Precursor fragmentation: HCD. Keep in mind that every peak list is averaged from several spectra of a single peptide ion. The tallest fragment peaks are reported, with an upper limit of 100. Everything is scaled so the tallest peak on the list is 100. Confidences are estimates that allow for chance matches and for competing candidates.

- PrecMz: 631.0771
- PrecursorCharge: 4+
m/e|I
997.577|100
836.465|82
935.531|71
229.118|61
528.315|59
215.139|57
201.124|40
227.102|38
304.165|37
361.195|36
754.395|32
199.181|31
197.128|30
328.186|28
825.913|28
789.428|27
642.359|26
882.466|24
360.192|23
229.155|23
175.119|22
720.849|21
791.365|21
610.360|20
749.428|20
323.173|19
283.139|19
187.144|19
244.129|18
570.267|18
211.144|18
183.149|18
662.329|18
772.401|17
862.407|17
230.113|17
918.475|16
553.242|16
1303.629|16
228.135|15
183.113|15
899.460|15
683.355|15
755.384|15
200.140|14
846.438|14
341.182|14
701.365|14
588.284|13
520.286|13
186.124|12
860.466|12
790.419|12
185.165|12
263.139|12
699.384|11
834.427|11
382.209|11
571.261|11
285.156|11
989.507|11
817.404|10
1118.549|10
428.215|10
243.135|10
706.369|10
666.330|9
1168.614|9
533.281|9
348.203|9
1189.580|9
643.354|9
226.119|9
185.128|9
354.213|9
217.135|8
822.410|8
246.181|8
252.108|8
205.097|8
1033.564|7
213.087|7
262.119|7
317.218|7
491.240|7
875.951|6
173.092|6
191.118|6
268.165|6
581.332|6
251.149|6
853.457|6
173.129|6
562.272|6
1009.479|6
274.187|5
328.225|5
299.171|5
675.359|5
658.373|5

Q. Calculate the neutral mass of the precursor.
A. 2520.279 Da, calculated as (m/z − 1.00728) × 4.

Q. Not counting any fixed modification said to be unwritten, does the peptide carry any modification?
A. Modifications to report: none.

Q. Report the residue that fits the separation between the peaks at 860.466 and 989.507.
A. The spacing of 129.041 matches glutamate (E), whose residue mass is 129.043.

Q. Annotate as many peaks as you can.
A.
  246.181 y2
  317.218 y3
  528.315 y5
  642.359 y6
  789.428 y7
  860.466 y8
  989.507 y9
  1118.549 y10
  1189.580 y11
  1303.629 y12
  720.849 y13^2+
  825.913 y15^2+
  228.135 b2
  285.156 b3
  588.284 b6
  701.365 b7
  772.401 b8
  229.155 y2-NH3
  817.404 y15-NH3^2+
  570.267 b6-H2O
  571.261 b6-NH3
  683.355 b7-H2O
  754.395 b8-H2O
  755.384 b8-NH3
  853.457 b9-H2O
  822.410 b16-H2O^2+
  200.140 a2
  268.165 internal AVP
  283.139 internal PNA
  348.203 internal PIH
  382.209 internal PNAV
  533.281 internal PIHNA
  662.329 internal PIHNAE
  643.354 y6 M+1
  790.419 y7 M+1

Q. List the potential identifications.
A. QVGMATLAVPIHNAEEAFNPNAVK
Probability: 99%

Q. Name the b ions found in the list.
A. b2, b3, b6, b7 and b8.

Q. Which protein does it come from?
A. 3-deoxy-manno-octulosonate cytidylyltransferase (kdsB, P04951), residues 120 to 143.

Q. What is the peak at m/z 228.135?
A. m/z 228.135 is labelled b2, which refers to the first 2 residues (QV), charge 1+.